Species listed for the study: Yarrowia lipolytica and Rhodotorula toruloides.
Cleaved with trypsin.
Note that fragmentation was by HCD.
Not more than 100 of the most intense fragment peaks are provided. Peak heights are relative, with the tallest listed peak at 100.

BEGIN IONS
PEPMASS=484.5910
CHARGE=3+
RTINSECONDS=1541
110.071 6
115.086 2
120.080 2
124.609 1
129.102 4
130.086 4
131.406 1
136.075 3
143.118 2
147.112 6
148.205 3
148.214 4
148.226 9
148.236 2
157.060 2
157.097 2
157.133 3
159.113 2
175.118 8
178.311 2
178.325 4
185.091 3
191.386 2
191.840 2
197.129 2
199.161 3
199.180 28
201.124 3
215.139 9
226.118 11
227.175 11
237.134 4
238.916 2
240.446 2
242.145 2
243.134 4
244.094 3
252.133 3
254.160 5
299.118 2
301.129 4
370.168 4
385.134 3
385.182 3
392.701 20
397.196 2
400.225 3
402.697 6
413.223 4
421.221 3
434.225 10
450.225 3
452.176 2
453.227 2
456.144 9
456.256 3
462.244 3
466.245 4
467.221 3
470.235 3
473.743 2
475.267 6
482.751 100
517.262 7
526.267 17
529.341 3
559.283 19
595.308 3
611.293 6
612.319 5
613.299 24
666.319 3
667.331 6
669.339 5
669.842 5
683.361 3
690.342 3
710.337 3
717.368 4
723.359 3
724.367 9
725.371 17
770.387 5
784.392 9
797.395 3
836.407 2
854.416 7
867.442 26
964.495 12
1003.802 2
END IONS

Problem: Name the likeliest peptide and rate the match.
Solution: LLSSSPPSAQATHR, confident

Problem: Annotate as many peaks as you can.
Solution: 482.751: y9++, 199.180: a2, 867.442: y8, 613.299: y12++, 526.267: y10++, 964.495: y9, 227.175: b2, 434.225: y8++, 175.118: y1, 517.262: y10-H2O++, 110.071: imm. H, 770.387: y7, 669.842: y13++, 612.319: y5, 413.223: y3, 466.245: y4-H2O, 683.361: y6, 185.091: internal-SP, 201.124: internal-LS, 473.743: y9-H2O++, 157.097: internal-SP-CO

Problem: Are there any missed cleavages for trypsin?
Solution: It has none.